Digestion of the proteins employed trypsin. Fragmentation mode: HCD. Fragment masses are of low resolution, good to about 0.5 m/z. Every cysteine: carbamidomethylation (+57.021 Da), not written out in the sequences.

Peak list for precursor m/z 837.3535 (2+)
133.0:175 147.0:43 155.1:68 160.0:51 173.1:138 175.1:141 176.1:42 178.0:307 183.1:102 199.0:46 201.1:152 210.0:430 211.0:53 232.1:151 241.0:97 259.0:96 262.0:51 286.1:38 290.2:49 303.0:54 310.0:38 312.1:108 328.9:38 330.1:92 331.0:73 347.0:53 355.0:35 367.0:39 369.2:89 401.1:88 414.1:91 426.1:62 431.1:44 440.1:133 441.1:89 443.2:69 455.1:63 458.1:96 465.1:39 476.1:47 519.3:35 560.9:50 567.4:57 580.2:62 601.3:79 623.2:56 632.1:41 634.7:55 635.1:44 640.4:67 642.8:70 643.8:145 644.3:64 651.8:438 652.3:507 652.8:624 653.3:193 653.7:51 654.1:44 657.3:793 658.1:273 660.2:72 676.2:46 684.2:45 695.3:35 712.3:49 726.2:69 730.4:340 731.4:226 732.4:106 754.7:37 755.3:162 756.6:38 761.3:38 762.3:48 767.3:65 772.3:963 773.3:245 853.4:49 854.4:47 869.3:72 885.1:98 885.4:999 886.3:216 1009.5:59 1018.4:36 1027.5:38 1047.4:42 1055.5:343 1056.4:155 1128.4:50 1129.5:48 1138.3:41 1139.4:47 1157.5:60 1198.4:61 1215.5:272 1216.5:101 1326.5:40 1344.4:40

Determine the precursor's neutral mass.
The calculation (m/z − 1.00728) × 2 returns 1672.692 Da.

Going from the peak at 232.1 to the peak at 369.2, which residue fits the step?
The distance between the peaks is 137.1, which fits the residue mass of histidine (H), 137.1.

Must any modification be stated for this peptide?
No.

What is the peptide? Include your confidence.
EAEECGILDGCAHGR
Assignment confidence: almost certain

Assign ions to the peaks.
{"a2": 173.1, "y1": 175.1, "b2-H2O": 183.1, "b2": 201.1, "y2": 232.1, "b3-H2O": 312.1, "b3": 330.1, "y3": 369.2, "a4": 431.1, "y4": 440.1, "b5-H2O": 601.3, "y6": 657.3, "b6": 676.2, "y7-NH3": 755.3, "a7": 761.3, "y7": 772.3, "y7 13C": 773.3, "y8": 885.4, "y8 13C": 886.3, "y10": 1055.5, "y11-NH3": 1198.4, "y11": 1215.5, "y12-H2O": 1326.5}

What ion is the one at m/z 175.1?
The ion y1 accounts for m/z 175.1: the last residue (R), charge 1+.

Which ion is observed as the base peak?
m/z 885.4: y8, the last 8 residues (LDGCAHGR), charge 1+.

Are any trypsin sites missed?
None were missed.